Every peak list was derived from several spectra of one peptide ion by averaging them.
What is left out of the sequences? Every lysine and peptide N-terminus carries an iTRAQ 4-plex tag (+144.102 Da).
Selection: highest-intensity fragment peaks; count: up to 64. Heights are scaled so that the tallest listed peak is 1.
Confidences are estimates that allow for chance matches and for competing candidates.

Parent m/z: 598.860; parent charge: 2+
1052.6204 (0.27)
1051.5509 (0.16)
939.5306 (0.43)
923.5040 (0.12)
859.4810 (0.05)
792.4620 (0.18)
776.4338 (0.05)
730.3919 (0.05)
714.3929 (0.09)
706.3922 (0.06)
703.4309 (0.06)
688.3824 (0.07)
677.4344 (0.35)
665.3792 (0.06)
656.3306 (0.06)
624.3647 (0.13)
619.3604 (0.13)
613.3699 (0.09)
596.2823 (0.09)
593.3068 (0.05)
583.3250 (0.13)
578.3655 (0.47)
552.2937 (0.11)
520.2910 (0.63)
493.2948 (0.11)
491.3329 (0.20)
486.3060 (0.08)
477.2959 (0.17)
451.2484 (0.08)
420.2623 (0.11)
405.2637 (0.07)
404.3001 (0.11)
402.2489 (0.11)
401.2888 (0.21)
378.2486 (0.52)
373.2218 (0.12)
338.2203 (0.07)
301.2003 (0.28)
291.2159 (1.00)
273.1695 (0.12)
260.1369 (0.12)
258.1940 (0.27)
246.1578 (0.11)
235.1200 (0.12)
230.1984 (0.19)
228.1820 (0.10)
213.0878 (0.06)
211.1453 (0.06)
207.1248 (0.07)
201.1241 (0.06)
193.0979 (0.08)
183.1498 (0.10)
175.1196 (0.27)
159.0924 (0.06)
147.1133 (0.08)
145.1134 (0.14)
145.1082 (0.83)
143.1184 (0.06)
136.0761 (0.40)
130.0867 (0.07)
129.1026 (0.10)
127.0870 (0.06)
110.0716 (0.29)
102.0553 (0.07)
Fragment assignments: 145.1082 [cleaved tag] | 201.1241 [int(SL)] | 230.1984 [a1] | 258.1940 [b1] | 291.2159 [y1] | 378.2486 [y2] | 405.2637 [b2] | 491.3329 [y3] | 520.2910 [b3] | 578.3655 [y4] | 619.3604 [b4] | 677.4344 [y5] | 688.3824 [b5-H2O] | 706.3922 [b5] | 792.4620 [y6] | 939.5306 [y7]
First choice: IFDVSLSK
Certainty: confident
Other possibilities: none in contention
Monoisotopic mass: 1195.7056 Da
Bond coverage: 7 of 7
Order not fixed by the main ion series: none

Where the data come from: Sample from Plasmodium falciparum. Fragmented by HCD.